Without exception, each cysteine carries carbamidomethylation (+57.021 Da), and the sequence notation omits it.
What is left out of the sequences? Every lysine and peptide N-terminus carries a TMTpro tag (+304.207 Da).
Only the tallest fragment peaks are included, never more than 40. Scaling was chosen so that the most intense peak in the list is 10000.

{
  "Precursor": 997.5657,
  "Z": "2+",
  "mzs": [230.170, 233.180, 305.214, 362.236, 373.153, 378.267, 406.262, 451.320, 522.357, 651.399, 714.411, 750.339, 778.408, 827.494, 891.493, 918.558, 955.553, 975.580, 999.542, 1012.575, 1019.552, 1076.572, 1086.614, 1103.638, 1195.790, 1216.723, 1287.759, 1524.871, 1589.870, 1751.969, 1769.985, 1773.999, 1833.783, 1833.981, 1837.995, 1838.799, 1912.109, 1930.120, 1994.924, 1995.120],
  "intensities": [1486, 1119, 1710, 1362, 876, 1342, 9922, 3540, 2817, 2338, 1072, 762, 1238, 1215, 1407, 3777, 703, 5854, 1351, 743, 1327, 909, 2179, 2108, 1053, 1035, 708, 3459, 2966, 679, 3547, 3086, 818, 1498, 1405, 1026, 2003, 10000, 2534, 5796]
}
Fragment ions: 305.214 = whole tag, 373.153 = int PGM(ox)A, 378.267 = a1, 406.262 = b1, 451.320 = y1, 522.357 = y2, 651.399 = y3, 714.411 = b5-CH4SO, 778.408 = b5, 827.494 = b6-CH4SO, 891.493 = b6, 918.558 = y6, 955.553 = b7-CH4SO, 975.580 = y7, 1012.575 = b8-CH4SO, 1019.552 = b7, 1076.572 = b8, 1086.614 = y8-NH3, 1103.638 = y8, 1216.723 = y9, 1287.759 = y10, 1524.871 = y13-CH4SO
Top candidate: TPGM(ox)AIQGPGIEAK
Assignment confidence: almost certain
Other contenders: none close
Elemental formula: C75[13C]14H150N18[15N]4O26S
Mass error: +0.3 ppm
Intensity explained: 54%
Source protein: LOW QUALITY PROTEIN: neuroblast differentiation-associated protein AHNAK-like (LOC103063636, A0A9F5N5L0)
Location: 3214-3227

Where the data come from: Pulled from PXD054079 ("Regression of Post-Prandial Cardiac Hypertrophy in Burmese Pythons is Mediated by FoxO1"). The sample under study is from Python bivittatus. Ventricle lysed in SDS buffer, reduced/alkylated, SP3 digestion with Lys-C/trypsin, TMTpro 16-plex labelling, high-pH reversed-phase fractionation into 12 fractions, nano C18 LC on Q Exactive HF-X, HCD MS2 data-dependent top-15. Sample details: material: heart ventricle tissue; mixed: pooled feeding timepoints (TMT multiplex). Protein cleavage by trypsin. Instrument for these spectra: Q Exactive HF-X. The software merged each recognised isotope cluster into one peak at charge 1.